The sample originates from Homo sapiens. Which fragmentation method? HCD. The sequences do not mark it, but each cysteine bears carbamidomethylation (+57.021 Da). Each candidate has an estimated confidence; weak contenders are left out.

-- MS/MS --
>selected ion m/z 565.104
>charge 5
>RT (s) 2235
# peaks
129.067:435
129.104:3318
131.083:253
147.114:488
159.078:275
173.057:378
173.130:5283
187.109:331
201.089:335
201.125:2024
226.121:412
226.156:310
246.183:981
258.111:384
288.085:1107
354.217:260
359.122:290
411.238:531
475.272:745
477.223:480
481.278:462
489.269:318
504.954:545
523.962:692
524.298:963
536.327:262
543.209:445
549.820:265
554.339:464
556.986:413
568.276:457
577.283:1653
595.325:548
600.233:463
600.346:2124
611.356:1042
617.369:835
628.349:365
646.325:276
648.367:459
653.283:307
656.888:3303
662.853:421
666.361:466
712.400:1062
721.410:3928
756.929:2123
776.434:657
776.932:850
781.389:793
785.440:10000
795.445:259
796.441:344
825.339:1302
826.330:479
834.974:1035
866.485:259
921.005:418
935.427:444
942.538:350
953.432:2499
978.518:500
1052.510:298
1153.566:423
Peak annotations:
147.11 y1 +K
246.18 y2 +V
489.27 y4 +NE
617.37 y5 +K
942.54 y8 +PLD
549.82 y9(2+) +R
600.35 y10(2+) +T
656.89 y11(2+) +L
721.41 y12(2+) +E
481.28 y12(3+)
756.93 y13(2+) +A
504.95 y13(3+)
785.44 y14(2+) +G
523.96 y14(3+)
834.97 y15(2+) +V
556.99 y15(3+)
595.33 y16(3+) +D
921.01 y17(2+) +G
978.52 y18(2+) +D
201.13 b2 +TV
554.34 b5 +KPQ
611.36 b6 +G
795.45 b8 +PS
866.49 b9 +A
1153.57 b12 +DGD
577.28 b12(2+)
129.10 y1-H2O
712.40 y12-H2O(2+)
776.43 y14-H2O(2+)
776.93 y14-NH3(2+)
536.33 b5-H2O
568.28 b12-H2O(2+)
646.33 b14-H2O(2+)
173.13 a2
129.07 internal GA
131.08 internal SA-CO
159.08 internal SA
173.06 internal DG
201.09 internal AE
226.12 internal PQ
226.16 internal KP
258.11 internal GAE
288.09 internal DGD
354.22 internal KPQ
359.12 internal ADGD
411.24 internal KPQG
543.21 internal PSADGD
524.30 y14(3+) 13C
Best candidate: TVKPQGPSADGDVGAELTRPLDKNEVK - near certain
Modified residues: none; Monoisotopic mass: 2820.4618 Da; Explained intensity: 84%; Measured neutral mass: 2820.484 Da